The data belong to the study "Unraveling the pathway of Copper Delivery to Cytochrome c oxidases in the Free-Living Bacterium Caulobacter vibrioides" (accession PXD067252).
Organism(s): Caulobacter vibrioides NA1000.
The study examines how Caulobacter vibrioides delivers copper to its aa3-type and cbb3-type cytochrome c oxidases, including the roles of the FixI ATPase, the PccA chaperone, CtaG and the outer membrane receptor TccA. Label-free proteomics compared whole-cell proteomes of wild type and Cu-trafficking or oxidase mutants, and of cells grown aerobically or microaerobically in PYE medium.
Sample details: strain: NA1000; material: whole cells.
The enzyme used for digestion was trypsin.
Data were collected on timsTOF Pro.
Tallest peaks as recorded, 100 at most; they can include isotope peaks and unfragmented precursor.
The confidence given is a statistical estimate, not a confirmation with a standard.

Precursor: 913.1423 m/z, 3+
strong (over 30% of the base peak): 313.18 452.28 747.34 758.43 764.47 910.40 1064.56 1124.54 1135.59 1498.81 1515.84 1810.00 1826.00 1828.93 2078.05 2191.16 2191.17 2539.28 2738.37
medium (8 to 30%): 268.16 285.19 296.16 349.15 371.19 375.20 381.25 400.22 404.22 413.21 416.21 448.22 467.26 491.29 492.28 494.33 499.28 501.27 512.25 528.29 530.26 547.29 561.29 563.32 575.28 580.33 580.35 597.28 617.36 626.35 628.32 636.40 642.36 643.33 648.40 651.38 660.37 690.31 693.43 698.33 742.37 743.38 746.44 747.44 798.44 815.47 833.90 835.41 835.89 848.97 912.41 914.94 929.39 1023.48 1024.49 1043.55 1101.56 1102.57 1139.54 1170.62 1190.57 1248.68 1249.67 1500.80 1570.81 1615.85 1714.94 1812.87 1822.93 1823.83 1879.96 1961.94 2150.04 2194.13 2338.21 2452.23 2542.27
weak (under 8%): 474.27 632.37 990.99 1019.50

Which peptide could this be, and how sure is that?
VVSNFIVQALKGEDITLYGDGNQTR (99%)

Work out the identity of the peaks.
y3 (404.22), y5 (575.28), y6 (690.31), y7 (747.34), y8 (910.40), y9 (1023.48), y9++ (512.25), y10 (1124.54), y15++ (833.90), y19 (2078.05), y20 (2191.16), y21 (2338.21), y22 (2452.23), y23 (2539.28), b4 (400.22), b5 (547.29), b6 (660.37), b14 (1500.80), b16 (1714.94), y18-NH3 (1961.94), b3-H2O (268.16), b5-NH3 (530.26), b6-H2O (642.36), b15-H2O++ (798.44), b16-H2O++ (848.97), b17-H2O (1810.00), b21-H2O++ (1101.56), int SNF (349.15), int NFI (375.20), int VSNF (448.22), int NFIV (474.27), y9 iso1 (1024.49)

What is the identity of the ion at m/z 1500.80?
m/z 1500.80 represents b14, namely the first 14 residues (VVSNFIVQALKGED), charge 1+.

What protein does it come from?
dTDP-glucose 4,6-dehydratase (CCNA_01204, A0A0H3C7D3), residues 188 to 212.

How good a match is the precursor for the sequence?
A theoretical m/z of 913.1434 puts the error at -1.2 ppm.

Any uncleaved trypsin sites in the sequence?
The sequence shows 1: after K11.